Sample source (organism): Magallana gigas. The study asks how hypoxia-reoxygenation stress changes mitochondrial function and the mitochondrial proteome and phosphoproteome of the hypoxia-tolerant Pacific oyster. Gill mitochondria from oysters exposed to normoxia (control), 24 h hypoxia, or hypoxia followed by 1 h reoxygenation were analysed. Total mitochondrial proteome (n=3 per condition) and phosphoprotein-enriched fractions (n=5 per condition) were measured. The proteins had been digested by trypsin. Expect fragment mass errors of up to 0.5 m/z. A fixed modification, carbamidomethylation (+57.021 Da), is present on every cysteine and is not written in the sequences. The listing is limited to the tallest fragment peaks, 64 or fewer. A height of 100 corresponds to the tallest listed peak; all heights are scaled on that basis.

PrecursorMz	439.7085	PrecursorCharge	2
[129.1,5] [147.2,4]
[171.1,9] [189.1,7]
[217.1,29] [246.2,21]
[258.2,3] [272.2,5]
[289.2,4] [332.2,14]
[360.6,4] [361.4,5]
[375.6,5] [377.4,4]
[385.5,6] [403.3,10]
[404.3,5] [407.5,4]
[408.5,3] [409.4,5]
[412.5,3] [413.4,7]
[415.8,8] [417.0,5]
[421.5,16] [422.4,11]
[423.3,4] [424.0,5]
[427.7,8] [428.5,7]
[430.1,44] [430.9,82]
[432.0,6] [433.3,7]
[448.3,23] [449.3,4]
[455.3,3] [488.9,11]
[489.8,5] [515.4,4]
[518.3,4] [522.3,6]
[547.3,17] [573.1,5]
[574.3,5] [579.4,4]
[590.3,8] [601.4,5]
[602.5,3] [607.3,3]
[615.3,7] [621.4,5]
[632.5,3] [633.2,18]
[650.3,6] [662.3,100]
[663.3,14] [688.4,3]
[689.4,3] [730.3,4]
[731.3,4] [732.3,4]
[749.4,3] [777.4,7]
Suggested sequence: TDDVSDVK
P(correct): 99%
Next best: nothing close
Elemental formula: C35H59N9O17
Theoretical neutral mass: 877.4029 Da
Explained intensity: 55%
Bonds covered: 7 of 7
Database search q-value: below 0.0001
From protein: Uncharacterized protein (CGI_10013145, K1QA39)
Annotated peaks:
662.3 → y6
430.9 → precursor-H2O²⁺
217.1 → b2
448.3 → y4
246.2 → y2
633.2 → b6
547.3 → y5
332.2 → b3
663.3 → y6 iso1
189.1 → a2
777.4 → y7
615.3 → b6-H2O
129.1 → y1-H2O
732.3 → b7
449.3 → y4 iso1
147.2 → y1
518.3 → b5